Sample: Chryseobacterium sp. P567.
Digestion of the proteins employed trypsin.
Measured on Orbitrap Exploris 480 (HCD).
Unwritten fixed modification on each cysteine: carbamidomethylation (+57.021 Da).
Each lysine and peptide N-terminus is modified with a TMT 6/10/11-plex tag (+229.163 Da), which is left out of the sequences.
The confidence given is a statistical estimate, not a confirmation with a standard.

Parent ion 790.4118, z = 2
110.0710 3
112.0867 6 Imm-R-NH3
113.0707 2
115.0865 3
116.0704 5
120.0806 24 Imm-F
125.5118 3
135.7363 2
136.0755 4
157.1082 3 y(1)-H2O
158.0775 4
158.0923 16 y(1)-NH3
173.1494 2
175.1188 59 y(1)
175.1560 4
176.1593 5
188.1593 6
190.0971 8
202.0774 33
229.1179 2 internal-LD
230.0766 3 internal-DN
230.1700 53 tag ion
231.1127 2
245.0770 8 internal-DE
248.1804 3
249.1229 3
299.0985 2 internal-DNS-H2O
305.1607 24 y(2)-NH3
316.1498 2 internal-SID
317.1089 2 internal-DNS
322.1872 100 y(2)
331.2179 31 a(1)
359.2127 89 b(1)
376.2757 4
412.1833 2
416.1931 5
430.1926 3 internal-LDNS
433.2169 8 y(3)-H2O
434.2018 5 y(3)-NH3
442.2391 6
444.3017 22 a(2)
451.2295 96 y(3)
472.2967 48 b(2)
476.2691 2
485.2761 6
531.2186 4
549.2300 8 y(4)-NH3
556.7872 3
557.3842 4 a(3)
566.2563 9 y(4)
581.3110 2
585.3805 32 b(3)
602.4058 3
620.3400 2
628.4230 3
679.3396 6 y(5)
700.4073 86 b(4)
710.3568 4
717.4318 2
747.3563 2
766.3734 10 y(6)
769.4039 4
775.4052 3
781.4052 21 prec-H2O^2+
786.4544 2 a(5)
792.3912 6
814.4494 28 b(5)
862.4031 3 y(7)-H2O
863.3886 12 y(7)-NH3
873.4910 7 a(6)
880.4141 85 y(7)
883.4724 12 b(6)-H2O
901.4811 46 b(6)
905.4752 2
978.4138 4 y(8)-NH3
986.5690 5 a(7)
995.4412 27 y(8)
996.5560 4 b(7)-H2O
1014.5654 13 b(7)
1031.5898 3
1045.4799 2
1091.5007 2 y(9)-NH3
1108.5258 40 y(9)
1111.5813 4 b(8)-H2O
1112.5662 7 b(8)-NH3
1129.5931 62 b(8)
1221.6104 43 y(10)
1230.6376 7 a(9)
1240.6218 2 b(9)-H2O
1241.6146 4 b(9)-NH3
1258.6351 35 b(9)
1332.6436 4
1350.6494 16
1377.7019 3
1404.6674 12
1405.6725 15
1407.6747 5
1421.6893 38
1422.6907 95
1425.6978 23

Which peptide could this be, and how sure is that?
EILDNSIDEFR
How sure: almost certain

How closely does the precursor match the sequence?
Since the calculated m/z is 790.4119, the error works out to -0.1 ppm.